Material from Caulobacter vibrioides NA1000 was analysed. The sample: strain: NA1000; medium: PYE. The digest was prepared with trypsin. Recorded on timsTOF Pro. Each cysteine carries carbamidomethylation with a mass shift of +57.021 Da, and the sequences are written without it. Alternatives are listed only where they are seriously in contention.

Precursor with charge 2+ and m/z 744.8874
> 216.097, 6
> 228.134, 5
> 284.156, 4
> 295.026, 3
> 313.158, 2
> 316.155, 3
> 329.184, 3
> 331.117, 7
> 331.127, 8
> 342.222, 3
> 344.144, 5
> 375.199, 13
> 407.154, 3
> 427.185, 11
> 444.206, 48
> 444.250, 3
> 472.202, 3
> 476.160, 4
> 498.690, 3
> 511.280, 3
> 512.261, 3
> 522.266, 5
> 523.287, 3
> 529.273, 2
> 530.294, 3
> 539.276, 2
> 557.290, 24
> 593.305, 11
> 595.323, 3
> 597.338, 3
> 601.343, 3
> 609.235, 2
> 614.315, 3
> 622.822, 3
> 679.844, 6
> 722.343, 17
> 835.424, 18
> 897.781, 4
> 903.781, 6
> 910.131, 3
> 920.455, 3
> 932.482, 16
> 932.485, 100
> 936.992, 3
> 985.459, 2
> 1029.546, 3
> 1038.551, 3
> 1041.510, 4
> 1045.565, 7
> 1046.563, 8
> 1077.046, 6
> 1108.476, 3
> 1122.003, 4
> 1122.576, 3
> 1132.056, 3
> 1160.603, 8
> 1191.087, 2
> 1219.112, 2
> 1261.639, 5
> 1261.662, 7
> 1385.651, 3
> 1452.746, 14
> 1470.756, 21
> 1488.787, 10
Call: INTDLPIEAFAER
Chance of being right: 99%
Share of listed intensity explained: 62% | Protein: Prolyl 4-hydroxylase, alpha subunit (CCNA_02912, A0A0H3CBT9) | Protein's organism: Caulobacter vibrioides
Fragment assignments: y3+ (375.199); y4+ (522.266); y5+ (593.305); y6+ (722.343); y7+ (835.424); y8+ (932.485); y9+ (1045.565); y9++ (523.287); y10+ (1160.603); y11+ (1261.639); b2+ (228.134); b3+ (329.184); b4+ (444.206); b5+ (557.290); y11-NH3++ (622.822); y12-NH3++ (679.844); b4-NH3+ (427.185); b5-H2O+ (539.276); int. NT (216.097); int. NTD (331.127); y9+ isotope (1046.563)